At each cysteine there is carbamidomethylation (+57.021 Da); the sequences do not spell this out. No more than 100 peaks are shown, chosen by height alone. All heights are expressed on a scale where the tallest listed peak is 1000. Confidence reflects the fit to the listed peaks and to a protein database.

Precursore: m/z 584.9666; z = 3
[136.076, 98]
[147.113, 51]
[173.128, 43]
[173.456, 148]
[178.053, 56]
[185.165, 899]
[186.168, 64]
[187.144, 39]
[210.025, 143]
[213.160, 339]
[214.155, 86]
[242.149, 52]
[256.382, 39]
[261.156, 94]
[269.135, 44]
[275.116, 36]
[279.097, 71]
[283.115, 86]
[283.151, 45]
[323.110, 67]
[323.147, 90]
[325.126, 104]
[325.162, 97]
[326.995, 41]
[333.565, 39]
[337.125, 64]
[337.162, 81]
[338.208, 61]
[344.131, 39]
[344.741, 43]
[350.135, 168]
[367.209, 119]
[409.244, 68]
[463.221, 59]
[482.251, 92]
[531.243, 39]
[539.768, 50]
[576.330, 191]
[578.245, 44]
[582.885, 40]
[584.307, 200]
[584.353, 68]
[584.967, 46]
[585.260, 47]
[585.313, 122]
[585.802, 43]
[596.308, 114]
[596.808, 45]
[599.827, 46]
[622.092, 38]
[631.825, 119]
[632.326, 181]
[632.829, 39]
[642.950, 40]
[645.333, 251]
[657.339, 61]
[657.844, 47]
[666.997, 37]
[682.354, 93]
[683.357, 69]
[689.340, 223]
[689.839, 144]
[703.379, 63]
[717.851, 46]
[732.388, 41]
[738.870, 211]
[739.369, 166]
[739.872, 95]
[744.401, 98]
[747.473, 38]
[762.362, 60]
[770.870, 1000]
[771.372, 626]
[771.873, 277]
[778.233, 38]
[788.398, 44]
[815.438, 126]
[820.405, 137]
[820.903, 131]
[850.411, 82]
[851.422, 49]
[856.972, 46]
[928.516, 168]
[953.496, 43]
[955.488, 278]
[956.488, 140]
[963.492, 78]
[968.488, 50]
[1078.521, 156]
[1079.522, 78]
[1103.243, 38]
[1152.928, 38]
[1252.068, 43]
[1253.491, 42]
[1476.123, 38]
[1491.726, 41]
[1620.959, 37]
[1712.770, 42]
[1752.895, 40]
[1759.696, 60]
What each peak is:
y1 147.11
y2 261.16
y6 703.38
y7 850.41
y8 963.49
y8^2+ 482.25
y9 1078.52
y9^2+ 539.77
y10^2+ 596.31
y11^2+ 631.83
y12^2+ 689.34
y13^2+ 770.87
y14^2+ 820.41
b2 213.16
b12^2+ 682.35
y11-CH4SO^2+ 599.83
y12-CH4SO^2+ 657.34
y13-CH4SO^2+ 738.87
y13-NH3^2+ 762.36
a2 185.17
precursor^3+ 584.97
precursor 1752.90
int YD 279.10
int YDA 350.14
int YDAI 463.22
imm(Y) 136.08
a2 13C 186.17
y10^2+ 13C 596.81
y11^2+ 13C 632.33
y11^2+ 13C2 632.83
y12-CH4SO^2+ 13C 657.84
y12^2+ 13C 689.84
y13-CH4SO^2+ 13C 739.37
y13-CH4SO^2+ 13C2 739.87
y13^2+ 13C 771.37
y13^2+ 13C2 771.87
y14^2+ 13C 820.90
y7 13C 851.42
y9 13C 1079.52
Best hit: IVYDAIDIM(+15.99)GKQENK
Confidence in the match: 0.99
Modifications: oxidation on M9
Molecular formula: C76H125N19O26S
Monoisotopic mass: 1751.8764 Da
Bonds covered: 12 of 14
Observed mass: 1751.878 Da
Probable co-eluting peptide: QIIAVGGNLER [z=2] - b2 242.15, y6 645.33, y7 744.40, y8 815.44, y9 928.52

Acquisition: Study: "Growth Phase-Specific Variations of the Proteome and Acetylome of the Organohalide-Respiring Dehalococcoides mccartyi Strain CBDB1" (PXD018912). The sample comes from Dehalococcoides mccartyi CBDB1. Sample conditions: strain: CBDB1; material: cells; medium: carbonate-buffered synthetic medium with acetate, hydrogen and 1,2,3-trichlorobenzene. The proteins were cleaved with trypsin.